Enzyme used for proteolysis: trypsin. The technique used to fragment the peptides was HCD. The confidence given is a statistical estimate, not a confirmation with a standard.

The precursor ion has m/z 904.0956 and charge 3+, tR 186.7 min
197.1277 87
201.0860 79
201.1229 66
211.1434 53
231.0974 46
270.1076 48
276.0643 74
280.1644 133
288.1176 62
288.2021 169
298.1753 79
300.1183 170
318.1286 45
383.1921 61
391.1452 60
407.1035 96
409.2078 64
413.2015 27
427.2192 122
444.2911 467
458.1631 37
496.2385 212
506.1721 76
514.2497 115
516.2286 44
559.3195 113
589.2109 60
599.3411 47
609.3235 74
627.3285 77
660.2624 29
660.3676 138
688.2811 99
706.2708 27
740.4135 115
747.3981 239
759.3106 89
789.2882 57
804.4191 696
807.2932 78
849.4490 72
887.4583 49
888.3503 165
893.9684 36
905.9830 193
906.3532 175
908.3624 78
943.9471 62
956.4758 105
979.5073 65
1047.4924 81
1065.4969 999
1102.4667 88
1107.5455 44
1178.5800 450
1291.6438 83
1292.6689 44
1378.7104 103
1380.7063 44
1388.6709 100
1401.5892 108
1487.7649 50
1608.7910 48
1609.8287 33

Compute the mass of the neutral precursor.
By the relation M = (m/z − 1.00728) × 3, M is 2709.265 Da.

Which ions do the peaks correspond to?
- 197.1277: int VP
- 201.0860: b2
- 201.1229: int SI
- 231.0974: int TE
- 270.1076: b3-H2O
- 276.0643: int DC(+57.02)
- 280.1644: y5(2+)
- 288.1176: b3
- 288.2021: y2
- 298.1753: int PVT
- 300.1183: int TES-H2O
- 318.1286: int TES
- 383.1921: b4-H2O
- 391.1452: int C(+57.02)MV
- 407.1035: int DC(+57.02)M
- 427.2192: int PVTE
- 444.2911: y4
- 506.1721: int DC(+57.02)MV
- 514.2497: int PVTES
- 516.2286: b5
- 559.3195: y5
- 627.3285: int PVTESL
- 660.3676: y6
- 747.3981: y7
- 789.2882: b7-H2O
- 804.4191: y8
- 807.2932: b7
- 887.4583: y9-H2O
- 888.3503: b8-H2O
- 1047.4924: y10-H2O
- 1065.4969: y10
- 1178.5800: y11
- 1378.7104: y13
- 1401.5892: b13-H2O
- 1608.7910: y15

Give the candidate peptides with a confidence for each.
AESIDC(+57.02)MVPVTESLLC(+57.02)TGSTDGVIR 0.99